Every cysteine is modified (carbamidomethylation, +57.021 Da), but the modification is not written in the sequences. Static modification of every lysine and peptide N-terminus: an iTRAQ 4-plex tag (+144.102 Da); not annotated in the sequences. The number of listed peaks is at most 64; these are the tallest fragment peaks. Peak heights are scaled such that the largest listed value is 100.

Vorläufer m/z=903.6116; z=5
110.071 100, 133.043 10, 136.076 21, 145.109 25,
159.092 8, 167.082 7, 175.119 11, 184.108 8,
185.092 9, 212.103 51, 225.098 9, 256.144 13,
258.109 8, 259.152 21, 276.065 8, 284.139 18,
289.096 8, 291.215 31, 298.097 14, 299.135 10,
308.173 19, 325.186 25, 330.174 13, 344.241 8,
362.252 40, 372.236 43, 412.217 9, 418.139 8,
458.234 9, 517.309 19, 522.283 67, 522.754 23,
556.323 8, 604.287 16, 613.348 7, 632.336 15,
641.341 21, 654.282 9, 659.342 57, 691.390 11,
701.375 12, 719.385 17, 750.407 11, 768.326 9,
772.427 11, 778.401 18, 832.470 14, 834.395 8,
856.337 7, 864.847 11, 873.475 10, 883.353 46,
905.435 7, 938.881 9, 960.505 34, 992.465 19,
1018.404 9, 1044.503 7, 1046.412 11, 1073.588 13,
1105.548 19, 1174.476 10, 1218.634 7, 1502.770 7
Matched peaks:
m/z 291.215: y(1) +K
m/z 362.252: y(2) +A
m/z 522.283: y(3) +C
m/z 659.342: y(4) +H
m/z 330.174: y(4)^2
m/z 772.427: y(5) +I
m/z 873.475: y(6) +T
m/z 960.505: y(7) +S
m/z 1073.588: y(8) +I
m/z 308.173: b(1) +Y
m/z 654.282: b(3) +WC
m/z 768.326: b(4) +N
m/z 883.353: b(5) +D
m/z 1046.412: b(6) +Y
m/z 1174.476: b(7) +Q
m/z 864.847: b(12)^2
m/z 1018.404: b(14)^2 +FC
m/z 344.241: y(2)-18
m/z 856.337: b(12)-17^2
m/z 167.082: int. SP-18
m/z 184.108: int. PN-28
m/z 185.092: int. SP
m/z 212.103: int. PN
m/z 225.098: int. SH
m/z 258.109: int. QE
m/z 276.065: int. DC
m/z 289.096: int. CQ
m/z 298.097: int. CH
m/z 299.135: int. SPN
m/z 325.186: int. PNL
m/z 412.217: int. LSPN
m/z 418.139: int. CQE
m/z 110.071: H immonium
m/z 133.043: C(cam) immonium
m/z 136.076: Y immonium
m/z 159.092: W immonium
m/z 145.109: tag ion
Sequence: YWCNDYQSHSENFCHVDCQELLSPNLISTIHCAK (90%)
PTMs: only the fixed ones; Molecular formula: C189[13C]6H289N53[15N]2O61S4; Calculated monoisotopic mass: 4513.0228 Da; Error: -0.3 ppm; Intensity explained: 66%; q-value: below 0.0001; Organism: Mus musculus; Observed mass: 4513.022 Da; Order not shown by the fragments: W2-C3, S8-N12, F13-C14, H15-L26

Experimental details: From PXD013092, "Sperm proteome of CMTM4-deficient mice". Sample: Mus musculus. Sample details: material: sperm; itraq mix: Cmtm4 knockout and wild type. Digest: trypsin. The measurements were made on Q Exactive.